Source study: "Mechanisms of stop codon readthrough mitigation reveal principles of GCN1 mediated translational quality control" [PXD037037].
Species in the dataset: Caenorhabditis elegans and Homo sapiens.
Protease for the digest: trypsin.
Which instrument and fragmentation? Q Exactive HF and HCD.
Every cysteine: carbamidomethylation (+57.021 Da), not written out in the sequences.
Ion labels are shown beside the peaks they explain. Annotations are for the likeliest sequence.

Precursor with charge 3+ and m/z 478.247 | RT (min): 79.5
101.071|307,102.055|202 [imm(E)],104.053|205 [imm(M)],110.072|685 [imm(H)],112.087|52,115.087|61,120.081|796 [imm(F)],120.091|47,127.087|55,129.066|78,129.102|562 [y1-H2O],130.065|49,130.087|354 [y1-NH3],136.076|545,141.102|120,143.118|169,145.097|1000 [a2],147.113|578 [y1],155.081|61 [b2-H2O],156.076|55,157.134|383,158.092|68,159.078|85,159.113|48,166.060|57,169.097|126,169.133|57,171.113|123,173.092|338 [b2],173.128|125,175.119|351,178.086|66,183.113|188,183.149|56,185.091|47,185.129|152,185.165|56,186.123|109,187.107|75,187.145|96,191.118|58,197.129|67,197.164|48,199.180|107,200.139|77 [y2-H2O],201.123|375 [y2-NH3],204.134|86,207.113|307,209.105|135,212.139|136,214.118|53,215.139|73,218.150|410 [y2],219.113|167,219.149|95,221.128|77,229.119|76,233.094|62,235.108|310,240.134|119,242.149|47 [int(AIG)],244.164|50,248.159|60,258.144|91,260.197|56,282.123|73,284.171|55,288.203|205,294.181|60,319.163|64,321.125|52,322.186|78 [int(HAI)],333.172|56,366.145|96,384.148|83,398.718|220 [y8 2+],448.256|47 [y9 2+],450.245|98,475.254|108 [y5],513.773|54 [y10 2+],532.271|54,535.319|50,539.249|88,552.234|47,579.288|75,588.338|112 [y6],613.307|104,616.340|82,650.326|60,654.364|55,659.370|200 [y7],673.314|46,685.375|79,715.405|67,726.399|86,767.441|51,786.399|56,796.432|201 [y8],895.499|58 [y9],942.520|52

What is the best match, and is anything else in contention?
TASFMVHAIGAEAK
Posterior probability: 99%

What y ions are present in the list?
y1, y2, y5, y6, y7, y8, y9 and y10.

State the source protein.
Calponin-homology (CH) domain-containing protein (fln-2, D0VWL6, Caenorhabditis elegans), residues 780 to 793.

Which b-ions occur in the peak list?
b2.